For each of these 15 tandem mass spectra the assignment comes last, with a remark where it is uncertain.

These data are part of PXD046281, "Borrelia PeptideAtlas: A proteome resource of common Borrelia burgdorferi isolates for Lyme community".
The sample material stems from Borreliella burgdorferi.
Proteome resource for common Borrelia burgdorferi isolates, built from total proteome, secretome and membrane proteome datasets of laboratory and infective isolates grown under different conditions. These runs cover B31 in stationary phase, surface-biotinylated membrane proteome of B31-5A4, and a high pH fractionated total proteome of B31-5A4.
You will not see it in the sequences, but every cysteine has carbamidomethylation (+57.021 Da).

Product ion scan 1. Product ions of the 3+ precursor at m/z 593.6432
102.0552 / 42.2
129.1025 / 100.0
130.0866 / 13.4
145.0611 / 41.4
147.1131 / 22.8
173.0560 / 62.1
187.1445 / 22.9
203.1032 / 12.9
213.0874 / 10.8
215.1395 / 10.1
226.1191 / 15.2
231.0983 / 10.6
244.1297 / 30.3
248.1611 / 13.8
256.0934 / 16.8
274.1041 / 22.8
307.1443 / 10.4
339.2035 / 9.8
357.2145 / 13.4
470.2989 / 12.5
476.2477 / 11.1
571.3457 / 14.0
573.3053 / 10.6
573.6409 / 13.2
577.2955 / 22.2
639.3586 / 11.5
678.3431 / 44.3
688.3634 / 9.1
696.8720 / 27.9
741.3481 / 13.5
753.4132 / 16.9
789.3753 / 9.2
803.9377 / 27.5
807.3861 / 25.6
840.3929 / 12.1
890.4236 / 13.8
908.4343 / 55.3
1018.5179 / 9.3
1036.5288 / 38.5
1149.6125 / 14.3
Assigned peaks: 147.1131 y1; 248.1611 y2; 476.2477 y4; 577.2955 y5; 678.3431 y6; 807.3861 y7; 908.4343 y8; 1036.5288 y9; 1149.6125 y10; 639.3586 y11^2+; 696.8720 y12^2+; 753.4132 y13^2+; 803.9377 y14^2+; 129.1025 y1-H2O; 130.0866 y1-NH3; 789.3753 y7-H2O; 890.4236 y8-H2O; 1018.5179 y9-H2O; 688.3634 y12-NH3^2+; 187.1445 int TL-CO; 203.1032 int TT; 213.0874 int TE-H2O; 215.1395 int TL; 231.0983 int TE; 244.1297 int DK; 357.2145 int LDK; 470.2989 int LDKI; 102.0552 imm. E
Best candidate: [Acetyl]-ETLDKIKTETTNNTK picked at isotope +1 (firm, 99%)
Elemental formula: C74H128N20O30
Monoisotopic mass: 1776.9105 Da
Bonds covered: 13 of 14

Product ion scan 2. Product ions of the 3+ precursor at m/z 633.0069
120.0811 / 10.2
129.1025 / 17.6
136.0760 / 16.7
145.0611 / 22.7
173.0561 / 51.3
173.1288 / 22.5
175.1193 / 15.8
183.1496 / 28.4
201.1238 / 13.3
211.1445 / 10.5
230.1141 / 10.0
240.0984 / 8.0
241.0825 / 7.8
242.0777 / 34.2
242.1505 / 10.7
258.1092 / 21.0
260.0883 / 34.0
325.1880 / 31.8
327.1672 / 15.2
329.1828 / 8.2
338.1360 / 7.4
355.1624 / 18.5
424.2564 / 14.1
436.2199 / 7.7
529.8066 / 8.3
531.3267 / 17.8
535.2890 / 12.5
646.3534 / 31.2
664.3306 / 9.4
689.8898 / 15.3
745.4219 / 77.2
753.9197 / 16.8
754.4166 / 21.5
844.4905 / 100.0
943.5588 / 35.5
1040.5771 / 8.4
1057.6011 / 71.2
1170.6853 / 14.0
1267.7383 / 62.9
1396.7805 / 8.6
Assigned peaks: 175.1193 y1; 531.3267 y4; 646.3534 y5; 745.4219 y6; 844.4905 y7; 943.5588 y8; 1057.6011 y9; 1170.6853 y10; 1267.7383 y11; 1396.7805 y12; 1040.5771 y9-NH3; 689.8898 y12-H2O^2+; 753.9197 y13-H2O^2+; 754.4166 y13-NH3^2+; 241.0825 b2-H2O; 173.1288 int SL-CO; 183.1496 int PI-CO; 201.1238 int SL; 211.1445 int PI; 230.1141 int QE-CO; 240.0984 int QE-H2O; 242.1505 int LQ; 258.1092 int QE; 325.1880 int PIN; 329.1828 int SLQ; 355.1624 int QEP; 424.2564 int PINV
Best candidate: [Acetyl]-ESLQEPINVVVDEVKR picked at isotope +1 (firm, 98%)
Elemental formula: C82H138N22O29
Monoisotopic mass: 1895.0000 Da
Bonds covered: 10 of 15

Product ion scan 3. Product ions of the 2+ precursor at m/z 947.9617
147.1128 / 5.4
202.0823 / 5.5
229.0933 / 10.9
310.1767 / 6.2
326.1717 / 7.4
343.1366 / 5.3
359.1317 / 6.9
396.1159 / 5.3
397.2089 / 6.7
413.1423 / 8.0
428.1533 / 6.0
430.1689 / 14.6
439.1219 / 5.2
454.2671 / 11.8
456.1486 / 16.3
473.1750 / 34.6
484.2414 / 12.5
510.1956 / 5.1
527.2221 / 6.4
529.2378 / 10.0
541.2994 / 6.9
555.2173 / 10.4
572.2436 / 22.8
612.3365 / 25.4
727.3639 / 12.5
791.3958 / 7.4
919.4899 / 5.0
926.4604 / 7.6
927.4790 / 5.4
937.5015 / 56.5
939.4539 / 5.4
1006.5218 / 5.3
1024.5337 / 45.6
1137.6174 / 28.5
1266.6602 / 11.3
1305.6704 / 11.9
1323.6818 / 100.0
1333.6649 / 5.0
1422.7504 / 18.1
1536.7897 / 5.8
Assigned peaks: 147.1128 y1; 310.1767 y2; 397.2089 y3; 484.2414 y4; 612.3365 y5; 727.3639 y6; 937.5015 y8; 1024.5337 y9; 1137.6174 y10; 1266.6602 y11; 1323.6818 y12; 1422.7504 y13; 1536.7897 y14; 919.4899 y8-H2O; 1006.5218 y9-H2O; 1305.6704 y12-H2O; 229.0933 int NN; 326.1717 int PLD; 454.2671 int PLDK; 541.2994 int PLDKS
Best candidate: [Acetyl]-SN[Deamidated]NNVGELSPLDKSSYK (tentative, 55%); [Acetyl]-SNN[Deamidated]NVGELSPLDKSSYK (speculative, 35%)
The peaks do not settle the modification site.

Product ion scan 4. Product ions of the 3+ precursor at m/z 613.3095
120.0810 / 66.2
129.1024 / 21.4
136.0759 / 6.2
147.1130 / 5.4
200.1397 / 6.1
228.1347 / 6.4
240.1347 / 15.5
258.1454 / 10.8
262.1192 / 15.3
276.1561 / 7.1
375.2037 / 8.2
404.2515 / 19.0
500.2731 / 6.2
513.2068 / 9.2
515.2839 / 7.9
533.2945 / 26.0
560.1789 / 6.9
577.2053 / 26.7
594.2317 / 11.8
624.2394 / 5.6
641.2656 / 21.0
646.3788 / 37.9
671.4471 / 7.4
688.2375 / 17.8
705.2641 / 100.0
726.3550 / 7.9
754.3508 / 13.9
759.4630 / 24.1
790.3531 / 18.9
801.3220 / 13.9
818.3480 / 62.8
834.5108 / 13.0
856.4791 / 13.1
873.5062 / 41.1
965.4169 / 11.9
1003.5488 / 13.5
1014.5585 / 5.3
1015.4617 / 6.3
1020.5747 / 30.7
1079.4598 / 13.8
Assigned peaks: 147.1130 y1; 276.1561 y2; 404.2515 y3; 533.2945 y4; 646.3788 y5; 759.4630 y6; 873.5062 y7; 1020.5747 y8; 129.1024 y1-H2O; 258.1454 y2-H2O; 515.2839 y4-H2O; 856.4791 y7-NH3; 1003.5488 y8-NH3; 1015.4617 b8-CH4SO; 200.1397 int NL-CO; 228.1347 int NL; 262.1192 int FN; 375.2037 int IFN; 500.2731 int IEKE; 120.0810 imm. F
Best candidate: [Acetyl]-M[Oxidation]RDDQ[Deamidated]IFNLIEKEK (good, 90%)
Elemental formula: C79H128N20O28S
Monoisotopic mass: 1836.8928 Da
Bonds covered: 8 of 13

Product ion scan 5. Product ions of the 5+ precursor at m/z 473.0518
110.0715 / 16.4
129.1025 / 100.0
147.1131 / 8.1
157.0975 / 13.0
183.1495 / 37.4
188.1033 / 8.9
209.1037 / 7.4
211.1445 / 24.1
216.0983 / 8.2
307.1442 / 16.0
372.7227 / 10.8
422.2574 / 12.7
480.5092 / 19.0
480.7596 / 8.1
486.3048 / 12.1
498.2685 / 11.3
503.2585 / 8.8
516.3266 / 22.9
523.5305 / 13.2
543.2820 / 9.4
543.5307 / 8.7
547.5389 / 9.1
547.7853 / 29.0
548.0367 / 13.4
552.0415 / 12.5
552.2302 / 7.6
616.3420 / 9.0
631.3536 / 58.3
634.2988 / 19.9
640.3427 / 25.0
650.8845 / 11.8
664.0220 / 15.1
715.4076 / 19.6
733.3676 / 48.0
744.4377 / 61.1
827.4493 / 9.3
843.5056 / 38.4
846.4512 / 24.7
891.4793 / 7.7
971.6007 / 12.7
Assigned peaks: 147.1131 y1; 516.3266 y4; 631.3536 y5; 744.4377 y6; 372.7227 y6^2+; 843.5056 y7; 422.2574 y7^2+; 971.6007 y8; 486.3048 y8^2+; 650.8845 y11^2+; 715.4076 y12^2+; 827.4493 y14^2+; 891.4793 y15^2+; 640.3427 y16^3+; 664.0220 y17^3+; 129.1025 y1-H2O; 188.1033 int NT-CO; 209.1037 int AH; 216.0983 int NT; 110.0715 imm. H
Best candidate: [Acetyl]-LNTAHQSHEDTIKVIDNVRK picked at isotope +1 (good, 90%); [Acetyl]-LN[Deamidated]TAHQSHEDTIKVIDNVRK (speculative, 10%)
Either deamidation, or the instrument picked a heavier isotope.
Elemental formula: C100H166N32O34
Monoisotopic mass: 2359.2244 Da
Bonds covered: 12 of 19

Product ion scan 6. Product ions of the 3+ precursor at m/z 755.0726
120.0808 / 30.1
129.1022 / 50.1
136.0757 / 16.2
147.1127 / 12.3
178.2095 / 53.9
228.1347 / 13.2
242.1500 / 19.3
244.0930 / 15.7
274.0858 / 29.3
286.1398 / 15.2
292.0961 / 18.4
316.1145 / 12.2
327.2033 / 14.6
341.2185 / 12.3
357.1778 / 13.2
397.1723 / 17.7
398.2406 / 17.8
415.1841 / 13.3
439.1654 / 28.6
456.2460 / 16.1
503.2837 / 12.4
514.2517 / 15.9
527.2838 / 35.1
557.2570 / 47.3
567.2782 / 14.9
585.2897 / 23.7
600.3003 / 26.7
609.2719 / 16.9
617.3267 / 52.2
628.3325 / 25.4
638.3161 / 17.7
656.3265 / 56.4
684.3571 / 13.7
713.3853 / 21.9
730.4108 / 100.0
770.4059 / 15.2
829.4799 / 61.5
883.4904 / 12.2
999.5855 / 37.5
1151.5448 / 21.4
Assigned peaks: -
Best candidate: unassigned

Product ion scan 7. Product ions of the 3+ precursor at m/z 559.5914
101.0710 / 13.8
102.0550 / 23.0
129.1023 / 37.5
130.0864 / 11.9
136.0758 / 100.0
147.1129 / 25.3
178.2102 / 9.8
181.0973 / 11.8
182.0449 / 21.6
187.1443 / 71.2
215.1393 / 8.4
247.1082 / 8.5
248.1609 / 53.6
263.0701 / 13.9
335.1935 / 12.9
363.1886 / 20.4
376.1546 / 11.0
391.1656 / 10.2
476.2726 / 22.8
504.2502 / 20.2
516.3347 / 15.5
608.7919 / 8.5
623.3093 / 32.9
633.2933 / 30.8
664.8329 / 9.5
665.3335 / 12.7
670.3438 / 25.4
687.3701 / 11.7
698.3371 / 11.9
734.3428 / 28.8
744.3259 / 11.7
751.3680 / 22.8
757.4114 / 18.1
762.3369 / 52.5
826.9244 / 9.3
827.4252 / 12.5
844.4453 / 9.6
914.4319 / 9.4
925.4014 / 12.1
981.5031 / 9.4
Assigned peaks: 147.1129 y1; 248.1609 y2; 363.1886 y3; 476.2726 y4; 623.3093 y5; 751.3680 y6; 914.4319 y7; 391.1656 b3; 504.2502 b4; 633.2933 b5; 762.3369 b6; 925.4014 b7; 129.1023 y1-H2O; 130.0864 y1-NH3; 687.3701 y6-CH4SO; 734.3428 y6-NH3; 698.3371 b6-CH4SO; 744.3259 b6-H2O; 263.0701 int M[Oxidation]D; 376.1546 int M[Oxidation]DL; 101.0710 imm. Q; 102.0550 imm. E; 136.0758 imm. Y
Best candidate: KM[Oxidation]DLEEYQM[Oxidation]IDTK picked at isotope +1 (firm, 99%)
Elemental formula: C70H114N16O27S2
Monoisotopic mass: 1674.7481 Da
Bonds covered: 10 of 12

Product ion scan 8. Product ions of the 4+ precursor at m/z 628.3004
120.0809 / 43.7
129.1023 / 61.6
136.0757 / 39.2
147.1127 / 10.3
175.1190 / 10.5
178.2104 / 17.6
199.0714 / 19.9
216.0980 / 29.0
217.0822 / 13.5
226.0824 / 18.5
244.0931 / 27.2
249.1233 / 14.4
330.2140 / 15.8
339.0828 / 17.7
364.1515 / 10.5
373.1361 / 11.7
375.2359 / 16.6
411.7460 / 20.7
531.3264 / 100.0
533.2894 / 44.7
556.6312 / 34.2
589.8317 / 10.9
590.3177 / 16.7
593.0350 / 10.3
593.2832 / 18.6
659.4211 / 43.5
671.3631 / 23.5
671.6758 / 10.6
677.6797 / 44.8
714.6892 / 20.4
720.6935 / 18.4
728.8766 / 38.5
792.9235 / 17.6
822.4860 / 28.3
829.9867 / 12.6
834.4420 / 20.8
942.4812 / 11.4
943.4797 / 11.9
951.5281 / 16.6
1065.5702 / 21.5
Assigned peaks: 175.1190 y1; 375.2359 y3; 531.3264 y5; 659.4211 y6; 330.2140 y6^2+; 822.4860 y7; 411.7460 y7^2+; 951.5281 y8; 1065.5702 y9; 533.2894 y9^2+; 589.8317 y10^2+; 671.3631 y11^2+; 728.8766 y12^2+; 792.9235 y13^2+; 834.4420 y14-H2O^2+; 216.0980 int NE-CO; 226.0824 int NE-H2O; 244.0931 int NE; 120.0809 imm. F; 136.0757 imm. Y
Best candidate: [Acetyl]-NEEFDM[Oxidation]TKDYINEYKGVLSR picked at isotope +1 (good, 90%)
Elemental formula: C109H165N27O39S
Monoisotopic mass: 2508.1479 Da
Bonds covered: 11 of 19

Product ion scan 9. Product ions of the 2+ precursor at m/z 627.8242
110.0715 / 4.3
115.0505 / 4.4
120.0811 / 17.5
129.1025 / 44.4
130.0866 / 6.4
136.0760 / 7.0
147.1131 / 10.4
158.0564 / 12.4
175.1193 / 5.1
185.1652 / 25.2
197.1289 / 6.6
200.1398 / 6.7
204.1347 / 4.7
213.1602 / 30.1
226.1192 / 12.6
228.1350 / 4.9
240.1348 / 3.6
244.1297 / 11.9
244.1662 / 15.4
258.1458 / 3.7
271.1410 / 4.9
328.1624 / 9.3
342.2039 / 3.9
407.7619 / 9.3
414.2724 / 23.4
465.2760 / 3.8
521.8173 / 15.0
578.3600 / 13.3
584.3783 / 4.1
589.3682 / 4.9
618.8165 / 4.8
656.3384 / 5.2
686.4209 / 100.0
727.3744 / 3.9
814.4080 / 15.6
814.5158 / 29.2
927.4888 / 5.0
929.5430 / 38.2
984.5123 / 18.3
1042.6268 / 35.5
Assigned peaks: -
Best candidate: unassigned

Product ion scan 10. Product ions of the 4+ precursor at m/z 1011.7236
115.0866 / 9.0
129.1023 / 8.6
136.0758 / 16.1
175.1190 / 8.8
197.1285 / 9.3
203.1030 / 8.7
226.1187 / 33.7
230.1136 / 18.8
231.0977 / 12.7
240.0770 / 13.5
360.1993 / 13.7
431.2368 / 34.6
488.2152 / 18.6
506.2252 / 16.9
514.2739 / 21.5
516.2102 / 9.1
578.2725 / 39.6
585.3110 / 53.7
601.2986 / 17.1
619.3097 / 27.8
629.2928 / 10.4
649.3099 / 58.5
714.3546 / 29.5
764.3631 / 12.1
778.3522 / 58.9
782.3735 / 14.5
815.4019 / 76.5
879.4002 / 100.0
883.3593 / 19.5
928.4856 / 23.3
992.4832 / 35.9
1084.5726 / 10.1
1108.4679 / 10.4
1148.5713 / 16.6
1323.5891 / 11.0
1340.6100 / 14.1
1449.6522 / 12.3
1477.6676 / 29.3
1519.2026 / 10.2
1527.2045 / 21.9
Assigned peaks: -
Best candidate: unidentified

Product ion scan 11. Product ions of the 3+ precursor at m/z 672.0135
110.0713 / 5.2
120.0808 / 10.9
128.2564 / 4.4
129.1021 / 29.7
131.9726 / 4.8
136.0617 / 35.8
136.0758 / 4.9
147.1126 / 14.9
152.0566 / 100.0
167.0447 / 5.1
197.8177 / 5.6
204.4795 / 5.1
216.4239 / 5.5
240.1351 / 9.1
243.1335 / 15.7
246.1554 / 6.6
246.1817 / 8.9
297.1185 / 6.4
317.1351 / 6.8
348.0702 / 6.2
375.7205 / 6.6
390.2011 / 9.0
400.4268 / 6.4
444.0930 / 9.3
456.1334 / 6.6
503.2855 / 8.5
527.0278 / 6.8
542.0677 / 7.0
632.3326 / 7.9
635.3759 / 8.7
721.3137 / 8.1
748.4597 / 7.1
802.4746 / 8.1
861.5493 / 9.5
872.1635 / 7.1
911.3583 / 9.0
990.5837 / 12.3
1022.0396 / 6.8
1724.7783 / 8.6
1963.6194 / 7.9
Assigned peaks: -
Best candidate: unknown

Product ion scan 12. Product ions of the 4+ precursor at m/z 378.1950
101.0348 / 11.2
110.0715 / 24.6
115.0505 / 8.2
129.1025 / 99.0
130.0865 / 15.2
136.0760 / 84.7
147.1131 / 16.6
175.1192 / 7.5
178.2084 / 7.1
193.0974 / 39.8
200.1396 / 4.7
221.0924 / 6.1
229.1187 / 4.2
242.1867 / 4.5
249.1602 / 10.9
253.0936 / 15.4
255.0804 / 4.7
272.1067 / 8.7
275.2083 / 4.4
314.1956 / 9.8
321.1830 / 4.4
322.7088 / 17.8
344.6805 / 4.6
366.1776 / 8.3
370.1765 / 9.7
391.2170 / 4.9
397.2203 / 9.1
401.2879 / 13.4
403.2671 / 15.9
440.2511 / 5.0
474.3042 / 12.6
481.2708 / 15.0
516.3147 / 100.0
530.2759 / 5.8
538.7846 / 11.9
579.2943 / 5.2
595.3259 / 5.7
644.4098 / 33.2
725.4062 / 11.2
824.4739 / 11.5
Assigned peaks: 147.1131 y1; 275.2083 y2; 403.2671 y4; 474.3042 y5; 725.4062 y7; 824.4739 y8; 481.2708 y9^2+; 321.1830 y9^3+; 538.7846 y10^2+; 595.3259 y11^2+; 397.2203 y11^3+; 129.1025 y1-H2O; 130.0865 y1-NH3; 530.2759 y10-NH3^2+; 366.1776 int LDH; 110.0715 imm. H; 136.0760 imm. Y
Best candidate: [Acetyl]-GGYLDHVNHAGAKK picked at isotope +1 (firm, 99%)
Elemental formula: C66H101N21O20
Monoisotopic mass: 1507.7532 Da
Bonds covered: 9 of 13

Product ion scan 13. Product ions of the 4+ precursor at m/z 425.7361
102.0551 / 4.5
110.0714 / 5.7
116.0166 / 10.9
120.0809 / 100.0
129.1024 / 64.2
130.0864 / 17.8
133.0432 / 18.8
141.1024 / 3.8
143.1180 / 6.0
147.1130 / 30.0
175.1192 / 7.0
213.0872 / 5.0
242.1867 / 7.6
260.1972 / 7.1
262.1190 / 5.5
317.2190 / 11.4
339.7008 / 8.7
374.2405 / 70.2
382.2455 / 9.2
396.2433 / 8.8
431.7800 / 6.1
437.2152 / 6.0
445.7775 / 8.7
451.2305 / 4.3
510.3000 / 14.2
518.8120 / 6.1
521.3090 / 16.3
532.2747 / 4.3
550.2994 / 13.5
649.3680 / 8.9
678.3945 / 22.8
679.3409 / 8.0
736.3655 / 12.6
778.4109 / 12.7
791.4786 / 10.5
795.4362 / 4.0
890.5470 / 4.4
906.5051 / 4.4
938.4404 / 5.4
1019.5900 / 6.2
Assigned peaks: 147.1130 y1; 260.1972 y2; 317.2190 y3; 374.2405 y4; 521.3090 y5; 242.1867 b2; 678.3945 b6; 339.7008 b6^2+; 791.4786 b7; 396.2433 b7^2+; 890.5470 b8; 445.7775 b8^2+; 1019.5900 b9; 510.3000 b9^2+; 129.1024 y1-H2O; 130.0864 y1-NH3; 262.1190 int FGG; 437.2152 int VAEH; 451.2305 int AEHI; 102.0551 imm. E; 110.0714 imm. H; 120.0809 imm. F; 133.0432 imm. C(cam)
Best candidate: IKVAEHIVECFGGIK (firm, 99%)
Elemental formula: C77H126N20O21S
Monoisotopic mass: 1698.9127 Da
Bonds covered: 10 of 14

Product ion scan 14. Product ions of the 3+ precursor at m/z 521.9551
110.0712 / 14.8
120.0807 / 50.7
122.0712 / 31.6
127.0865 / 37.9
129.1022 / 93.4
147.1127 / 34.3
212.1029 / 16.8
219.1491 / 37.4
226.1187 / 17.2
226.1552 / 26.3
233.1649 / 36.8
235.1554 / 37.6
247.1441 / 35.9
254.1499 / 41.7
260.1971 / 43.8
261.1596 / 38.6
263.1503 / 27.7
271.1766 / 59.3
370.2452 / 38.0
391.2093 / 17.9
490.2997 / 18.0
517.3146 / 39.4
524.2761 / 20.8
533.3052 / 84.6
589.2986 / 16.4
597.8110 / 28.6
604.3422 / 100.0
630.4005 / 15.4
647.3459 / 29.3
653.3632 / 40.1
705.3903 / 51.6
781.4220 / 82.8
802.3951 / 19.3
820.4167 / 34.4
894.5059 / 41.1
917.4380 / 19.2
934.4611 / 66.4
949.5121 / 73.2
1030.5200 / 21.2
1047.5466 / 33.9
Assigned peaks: 147.1127 y1; 533.3052 y5; 604.3422 y6; 705.3903 y7; 820.4167 y8; 934.4611 y9; 1047.5466 y10; 524.2761 y10^2+; 597.8110 y11^2+; 647.3459 y12^2+; 129.1022 y1-H2O; 917.4380 y9-NH3; 589.2986 y11-NH3^2+; 120.0807 imm. F
Best candidate: [Acetyl]-VKVFLNDTAGSNKK picked at isotope +1 (firm, 99%)
Elemental formula: C69H115N19O22
Monoisotopic mass: 1561.8464 Da
Bonds covered: 9 of 13

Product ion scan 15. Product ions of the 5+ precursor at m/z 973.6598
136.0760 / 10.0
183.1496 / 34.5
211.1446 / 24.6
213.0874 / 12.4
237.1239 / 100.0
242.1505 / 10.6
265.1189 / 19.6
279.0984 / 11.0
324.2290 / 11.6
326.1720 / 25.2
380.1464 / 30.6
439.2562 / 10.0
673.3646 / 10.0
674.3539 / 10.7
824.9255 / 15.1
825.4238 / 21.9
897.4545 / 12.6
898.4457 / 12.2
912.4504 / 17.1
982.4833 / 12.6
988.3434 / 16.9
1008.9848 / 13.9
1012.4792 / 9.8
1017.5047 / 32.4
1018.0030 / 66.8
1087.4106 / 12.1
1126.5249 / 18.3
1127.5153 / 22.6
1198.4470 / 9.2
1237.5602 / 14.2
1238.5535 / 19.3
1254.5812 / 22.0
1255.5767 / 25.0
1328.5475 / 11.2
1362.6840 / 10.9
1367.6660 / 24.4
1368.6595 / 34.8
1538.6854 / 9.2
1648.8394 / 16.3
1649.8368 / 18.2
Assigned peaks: -
Best candidate: not identified